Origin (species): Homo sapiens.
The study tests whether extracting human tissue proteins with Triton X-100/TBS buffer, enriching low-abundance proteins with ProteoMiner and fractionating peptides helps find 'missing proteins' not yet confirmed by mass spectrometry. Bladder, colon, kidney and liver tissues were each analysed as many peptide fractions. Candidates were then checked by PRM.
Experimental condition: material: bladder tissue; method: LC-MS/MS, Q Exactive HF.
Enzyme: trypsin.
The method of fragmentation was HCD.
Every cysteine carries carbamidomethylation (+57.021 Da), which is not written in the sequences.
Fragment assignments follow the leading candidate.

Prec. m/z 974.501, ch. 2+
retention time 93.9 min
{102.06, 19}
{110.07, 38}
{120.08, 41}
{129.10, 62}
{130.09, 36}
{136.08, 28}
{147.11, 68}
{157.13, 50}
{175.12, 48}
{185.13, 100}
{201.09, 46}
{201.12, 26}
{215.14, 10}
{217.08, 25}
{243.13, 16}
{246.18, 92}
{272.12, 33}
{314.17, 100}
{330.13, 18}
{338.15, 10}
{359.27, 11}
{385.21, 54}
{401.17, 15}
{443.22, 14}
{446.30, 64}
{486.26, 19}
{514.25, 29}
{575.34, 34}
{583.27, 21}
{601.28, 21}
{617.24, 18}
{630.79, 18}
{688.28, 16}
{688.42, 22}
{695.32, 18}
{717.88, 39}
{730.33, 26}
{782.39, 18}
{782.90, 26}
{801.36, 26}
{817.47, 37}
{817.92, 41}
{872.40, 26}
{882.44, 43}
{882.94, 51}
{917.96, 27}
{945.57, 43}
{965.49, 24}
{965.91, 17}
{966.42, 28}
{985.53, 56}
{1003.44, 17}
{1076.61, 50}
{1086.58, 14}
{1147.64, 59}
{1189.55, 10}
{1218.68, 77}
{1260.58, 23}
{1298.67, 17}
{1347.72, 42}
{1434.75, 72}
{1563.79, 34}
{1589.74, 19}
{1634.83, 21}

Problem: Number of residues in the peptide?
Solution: Residue count: 18.

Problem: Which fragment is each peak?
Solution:
| m/z | ion |
|---|---|
| 102.06 | immonium E |
| 129.10 | y1-H2O |
| 130.09 | y1-NH3 |
| 147.11 | y1 |
| 157.13 | a2 |
| 185.13 | b2 |
| 201.09 | internal AE |
| 201.12 | internal SI |
| 215.14 | internal EI-CO |
| 217.08 | internal ES |
| 243.13 | internal EI |
| 246.18 | y2 |
| 272.12 | internal AEA |
| 314.17 | b3 |
| 330.13 | internal EAE |
| 359.27 | y3 |
| 385.21 | b4 |
| 401.17 | internal AEAE |
| 446.30 | y4 |
| 486.26 | a5 |
| 514.25 | b5 |
| 575.34 | y5 |
| 583.27 | b6-H2O |
| 601.28 | b6 |
| 630.79 | b12(2+) |
| 688.42 | y6 |
| 717.88 | y13(2+) |
| 730.33 | b7 |
| 801.36 | b8 |
| 817.47 | y7 |
| 817.92 | y15(2+) |
| 872.40 | b9 |
| 882.44 | y16(2+) |
| 882.94 | y16(2+) isotope |
| 917.96 | y17(2+) |
| 945.57 | y8 |
| 965.49 | p-H2O(2+) |
| 1003.44 | b10 |
| 1076.61 | y9 |
| 1147.64 | y10 |
| 1218.68 | y11 |
| 1260.58 | b12 |
| 1347.72 | y12 |
| 1434.75 | y13 |
| 1563.79 | y14 |
| 1589.74 | b15 |
| 1634.83 | y15 |

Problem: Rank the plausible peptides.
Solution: LAEAESEAAMKEIESIVK
ID confidence: 99%

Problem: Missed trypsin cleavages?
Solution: n = 1; after K11.

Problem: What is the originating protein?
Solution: Iron-sulfur cluster co-chaperone protein HscB (HSCB, Q8IWL3), residues 172 to 189.

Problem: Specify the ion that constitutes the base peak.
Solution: The ion observed at m/z 185.13 is b2. It represents the first 2 residues (LA), charge 1+.

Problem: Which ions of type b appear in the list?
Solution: b2, b3, b4, b5, b6, b7, b8, b9, b10, b12 and b15.